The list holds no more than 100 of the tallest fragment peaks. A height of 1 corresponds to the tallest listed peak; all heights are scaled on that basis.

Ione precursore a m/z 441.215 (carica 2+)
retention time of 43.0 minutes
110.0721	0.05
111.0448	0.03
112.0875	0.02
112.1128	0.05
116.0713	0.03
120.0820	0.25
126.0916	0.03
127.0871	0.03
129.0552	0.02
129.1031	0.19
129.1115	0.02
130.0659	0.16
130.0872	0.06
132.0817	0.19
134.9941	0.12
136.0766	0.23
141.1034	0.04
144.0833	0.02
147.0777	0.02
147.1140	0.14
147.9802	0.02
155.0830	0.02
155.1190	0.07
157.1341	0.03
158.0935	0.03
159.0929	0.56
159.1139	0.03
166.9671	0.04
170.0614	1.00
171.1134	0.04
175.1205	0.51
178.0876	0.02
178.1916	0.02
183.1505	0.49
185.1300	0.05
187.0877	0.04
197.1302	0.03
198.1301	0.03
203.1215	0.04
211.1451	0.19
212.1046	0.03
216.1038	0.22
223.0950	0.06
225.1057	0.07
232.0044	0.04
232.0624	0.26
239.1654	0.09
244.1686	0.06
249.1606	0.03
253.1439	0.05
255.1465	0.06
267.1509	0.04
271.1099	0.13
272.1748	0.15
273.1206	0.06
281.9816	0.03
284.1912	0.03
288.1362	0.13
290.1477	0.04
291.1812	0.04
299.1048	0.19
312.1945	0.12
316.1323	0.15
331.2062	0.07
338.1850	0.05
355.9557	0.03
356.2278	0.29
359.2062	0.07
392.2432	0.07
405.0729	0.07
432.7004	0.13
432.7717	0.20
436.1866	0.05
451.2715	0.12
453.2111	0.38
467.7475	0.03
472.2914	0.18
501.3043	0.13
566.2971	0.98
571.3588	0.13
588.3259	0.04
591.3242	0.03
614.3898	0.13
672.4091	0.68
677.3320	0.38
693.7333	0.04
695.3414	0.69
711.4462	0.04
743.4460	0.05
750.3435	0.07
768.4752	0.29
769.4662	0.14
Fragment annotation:
y4	566.30
y5	695.34
imm(W)	159.09
y1	175.12
y5-H2O	677.33
y3	453.21
imm(Y)	136.08
b2	316.13
a2	288.14
parent-NH3 2+	432.70
y2-NH3	273.12
y3-NH3	436.19
y2	290.15
y1-NH3	158.09
imm(R-NH3)	112.09
Sequences that fit:
  WELYDR: 0.99
Chemical formula: C41H56N10O12
Calculated mass: 880.4079 Da
Bonds covered: 5 of 5
Species: Homo sapiens
Observed mass: 880.415 Da
Order not shown by the fragments: none

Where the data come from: The biological source of the sample is Homo sapiens. The protein sample was treated with trypsin for digestion. Fragmentation used: HCD.